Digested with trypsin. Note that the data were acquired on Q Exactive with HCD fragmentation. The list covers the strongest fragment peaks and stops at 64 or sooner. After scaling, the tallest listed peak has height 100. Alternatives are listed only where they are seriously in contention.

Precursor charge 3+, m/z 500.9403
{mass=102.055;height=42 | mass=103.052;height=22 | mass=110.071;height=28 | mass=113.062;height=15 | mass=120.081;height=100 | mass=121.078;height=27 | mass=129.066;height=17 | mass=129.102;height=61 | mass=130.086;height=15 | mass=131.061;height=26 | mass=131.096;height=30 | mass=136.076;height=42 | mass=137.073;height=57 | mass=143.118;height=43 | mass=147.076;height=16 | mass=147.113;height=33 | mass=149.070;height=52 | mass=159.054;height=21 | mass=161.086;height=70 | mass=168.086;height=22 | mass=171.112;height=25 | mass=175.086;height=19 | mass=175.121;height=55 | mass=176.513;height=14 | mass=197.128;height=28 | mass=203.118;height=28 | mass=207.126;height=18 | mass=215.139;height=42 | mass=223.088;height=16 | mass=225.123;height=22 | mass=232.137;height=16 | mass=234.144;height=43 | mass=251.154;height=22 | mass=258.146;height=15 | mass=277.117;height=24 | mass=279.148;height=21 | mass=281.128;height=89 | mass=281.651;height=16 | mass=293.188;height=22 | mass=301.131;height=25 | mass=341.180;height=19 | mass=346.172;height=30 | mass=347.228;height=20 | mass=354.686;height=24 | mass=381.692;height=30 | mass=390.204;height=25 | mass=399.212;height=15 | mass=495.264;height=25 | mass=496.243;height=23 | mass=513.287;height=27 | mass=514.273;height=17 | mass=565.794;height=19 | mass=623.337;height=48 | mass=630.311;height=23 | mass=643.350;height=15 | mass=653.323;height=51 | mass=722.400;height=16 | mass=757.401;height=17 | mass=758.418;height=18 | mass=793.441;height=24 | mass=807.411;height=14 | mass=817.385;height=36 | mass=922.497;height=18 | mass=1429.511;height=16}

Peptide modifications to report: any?
No, none.

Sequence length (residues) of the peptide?
Residue count: 13.

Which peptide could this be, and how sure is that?
1) KLEHAEAVFELSK: 99%

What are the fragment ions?
102.055 imm. E, 110.071 imm. H, 120.081 imm. F, 129.102 y1-H2O, 130.086 y1-NH3, 147.113 y1, 234.144 y2, 281.651 b5-NH3++, 346.172 b6-NH3++, 347.228 y3, 354.686 b6++, 381.692 b7-NH3++, 390.204 b7++, 495.264 precursor-NH3+++, 565.794 y10++, 623.337 y5, 630.311 y11++, 722.400 y6, 793.441 y7

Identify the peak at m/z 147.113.
m/z 147.113 is y1: the last residue (K), charge 1+.

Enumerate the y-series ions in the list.
y1, y2, y3, y5, y6, y7, y10 and y11.

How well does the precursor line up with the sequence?
The calculated m/z equals 500.9401; accordingly, the error equals +0.5 ppm.

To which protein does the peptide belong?
CSC1-like protein ERD4 (LOC112289665, A9S3X9), residues 245 to 257.